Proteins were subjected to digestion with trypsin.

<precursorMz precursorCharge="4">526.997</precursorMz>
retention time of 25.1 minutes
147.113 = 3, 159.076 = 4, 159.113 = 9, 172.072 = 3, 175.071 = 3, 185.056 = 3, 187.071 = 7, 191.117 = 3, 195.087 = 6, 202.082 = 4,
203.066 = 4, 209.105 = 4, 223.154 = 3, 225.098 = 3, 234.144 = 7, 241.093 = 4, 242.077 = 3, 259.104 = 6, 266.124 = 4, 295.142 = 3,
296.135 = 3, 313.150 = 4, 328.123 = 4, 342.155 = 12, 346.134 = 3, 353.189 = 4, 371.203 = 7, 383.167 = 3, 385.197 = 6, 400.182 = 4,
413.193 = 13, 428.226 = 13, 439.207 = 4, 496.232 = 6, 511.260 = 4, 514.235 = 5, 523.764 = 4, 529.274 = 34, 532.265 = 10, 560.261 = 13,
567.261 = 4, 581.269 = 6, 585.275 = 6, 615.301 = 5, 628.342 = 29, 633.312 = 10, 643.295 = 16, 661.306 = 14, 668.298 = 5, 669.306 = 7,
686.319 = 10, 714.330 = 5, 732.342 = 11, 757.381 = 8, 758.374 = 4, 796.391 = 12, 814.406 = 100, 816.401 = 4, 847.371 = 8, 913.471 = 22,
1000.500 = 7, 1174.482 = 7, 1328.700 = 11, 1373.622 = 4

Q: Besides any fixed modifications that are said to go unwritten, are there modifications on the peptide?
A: None to report.

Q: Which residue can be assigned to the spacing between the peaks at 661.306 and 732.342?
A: Gap 71.036: alanine (A), residue mass 71.037.

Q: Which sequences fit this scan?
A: FGHAFTADSGNSVGEVTGHSK
Certainty: 0.99

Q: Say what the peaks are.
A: [(814.41, "y8"), (529.27, "y5"), (628.34, "y6"), (913.47, "y9"), (643.30, "b6-18"), (661.31, "b6"), (428.23, "y4"), (413.19, "b4"), (560.26, "b5"), (342.16, "b3"), (796.39, "y8-18"), (732.34, "b7"), (532.27, "a5"), (633.31, "a6"), (847.37, "b8"), (757.38, "y7"), (187.07, "int(AD)"), (1174.48, "b12-18"), (1000.50, "y10"), (234.14, "y2"), (371.20, "y3"), (195.09, "int(GH)"), (259.10, "int(SGN)"), (385.20, "a4"), (714.33, "b7-18"), (266.12, "int(GHA)"), (511.26, "y5-18"), (241.09, "int(SGN-18)"), (353.19, "y3-18"), (209.11, "int(HA)"), (203.07, "int(DS)"), (1373.62, "y14"), (202.08, "int(NS)"), (159.08, "int(TG)"), (383.17, "int(TGHS)"), (296.14, "int(TGH)"), (147.11, "y1"), (175.07, "int(DS-28)"), (346.13, "int(SGNS)"), (185.06, "int(DS-18)"), (225.10, "int(HS)"), (172.07, "int(GN)")]

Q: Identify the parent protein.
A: Anaphase-promoting complex subunit 4-like WD40 domain-containing protein (SMACR_06119, A0A8S8ZWC2), residues 126 to 146.

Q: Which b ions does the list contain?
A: b3, b4, b5, b6, b7 and b8.